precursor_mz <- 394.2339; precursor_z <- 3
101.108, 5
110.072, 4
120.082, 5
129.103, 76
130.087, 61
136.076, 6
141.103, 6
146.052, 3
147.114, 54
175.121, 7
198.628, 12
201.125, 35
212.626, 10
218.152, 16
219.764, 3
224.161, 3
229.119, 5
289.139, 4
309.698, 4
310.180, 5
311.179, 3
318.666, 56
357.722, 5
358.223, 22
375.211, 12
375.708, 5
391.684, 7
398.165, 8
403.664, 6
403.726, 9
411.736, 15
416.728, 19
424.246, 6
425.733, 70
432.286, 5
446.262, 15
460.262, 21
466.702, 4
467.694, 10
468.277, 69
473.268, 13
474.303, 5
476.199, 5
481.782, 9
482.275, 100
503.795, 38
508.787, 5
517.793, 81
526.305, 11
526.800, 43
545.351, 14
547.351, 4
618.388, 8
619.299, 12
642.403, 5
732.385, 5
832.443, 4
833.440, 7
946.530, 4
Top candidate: [Gln->pyro-Glu]-QRRPDITLAK
Match probability: 0.99
Next best: none
Calculated mass: 1179.6724 Da
Mass error: +6.3 ppm
Explained intensity: 62%
Bonds covered: 6 of 9
Protein: UDP-glucuronate decarboxylase (C3Y92_03565, A0A4P6HMN3)
Position in protein: 278-287
Observed mass: 1179.680 Da
Residues the ladder does not order: Q1-R3, P4-D5
Peak assignments: {"147.114": "y1", "218.152": "y2", "432.286": "y4", "424.246": "b3", "212.626": "b3(2+)", "318.666": "b5(2+)", "375.211": "b6(2+)", "425.733": "b7(2+)", "482.275": "b8(2+)", "517.793": "b9(2+)", "129.103": "y1-H2O", "130.087": "y1-NH3", "201.125": "y2-NH3", "619.299": "b5-NH3", "732.385": "b6-NH3", "832.443": "b7-H2O", "833.440": "b7-NH3", "416.728": "b7-H2O(2+)", "946.530": "b8-NH3", "473.268": "b8-H2O(2+)", "508.787": "b9-H2O(2+)", "229.119": "internal-DI", "101.108": "immonium K"}

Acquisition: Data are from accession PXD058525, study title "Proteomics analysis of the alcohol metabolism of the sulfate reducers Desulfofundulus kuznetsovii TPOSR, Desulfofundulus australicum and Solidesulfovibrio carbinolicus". Sample details: material: cells; genotype: wild type; treatment: electron donor: ethanol; dose: 20 mM; medium: sulfate basal medium with cobalt and vitamin B12; time: mid-exponential phase. Proteins were subjected to digestion with trypsin. MS/MS on Orbitrap Exploris 480, fragmentation by HCD.